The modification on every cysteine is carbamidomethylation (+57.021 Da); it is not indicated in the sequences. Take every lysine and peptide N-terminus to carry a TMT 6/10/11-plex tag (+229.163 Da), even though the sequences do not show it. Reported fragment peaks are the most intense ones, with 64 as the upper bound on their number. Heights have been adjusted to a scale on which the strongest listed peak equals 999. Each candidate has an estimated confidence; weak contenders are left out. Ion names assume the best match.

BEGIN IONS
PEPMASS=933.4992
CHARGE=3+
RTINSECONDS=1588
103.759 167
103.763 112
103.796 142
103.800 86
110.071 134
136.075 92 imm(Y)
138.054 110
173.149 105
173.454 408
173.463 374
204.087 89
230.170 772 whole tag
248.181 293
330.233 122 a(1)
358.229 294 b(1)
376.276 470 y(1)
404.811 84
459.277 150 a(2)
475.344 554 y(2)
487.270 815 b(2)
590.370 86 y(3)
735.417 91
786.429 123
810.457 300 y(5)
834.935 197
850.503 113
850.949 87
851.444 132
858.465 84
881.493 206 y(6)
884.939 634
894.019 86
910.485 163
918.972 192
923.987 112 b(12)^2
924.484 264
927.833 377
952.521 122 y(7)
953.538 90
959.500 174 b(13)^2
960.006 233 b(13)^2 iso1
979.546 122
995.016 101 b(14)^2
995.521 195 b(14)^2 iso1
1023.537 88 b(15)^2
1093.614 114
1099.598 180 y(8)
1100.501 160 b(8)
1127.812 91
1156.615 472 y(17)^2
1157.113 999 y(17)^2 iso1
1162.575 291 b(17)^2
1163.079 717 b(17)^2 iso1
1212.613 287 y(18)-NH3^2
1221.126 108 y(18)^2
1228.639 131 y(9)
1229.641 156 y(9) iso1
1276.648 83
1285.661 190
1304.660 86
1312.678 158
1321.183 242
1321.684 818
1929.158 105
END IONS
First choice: QEPGSNEEIKEFAAGYN(deam)VK, almost certain
PTMs: deamidation on N17
Theoretical neutral mass: 2797.4743 Da
Bond coverage: 12 of 18
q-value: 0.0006
Protein: Phospholipid hydroperoxide glutathione peroxidase GPX4 (GPX4, P36969)
Protein's organism: Homo sapiens
Observed mass: 2797.476 Da

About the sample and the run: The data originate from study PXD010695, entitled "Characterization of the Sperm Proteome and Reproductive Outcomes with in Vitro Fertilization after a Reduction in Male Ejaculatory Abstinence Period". Material from Homo sapiens was analysed. Conditions of this sample: material: sperm from semen; clinical group: normal. The protease used was trypsin. Run on Orbitrap Fusion, fragmented with HCD.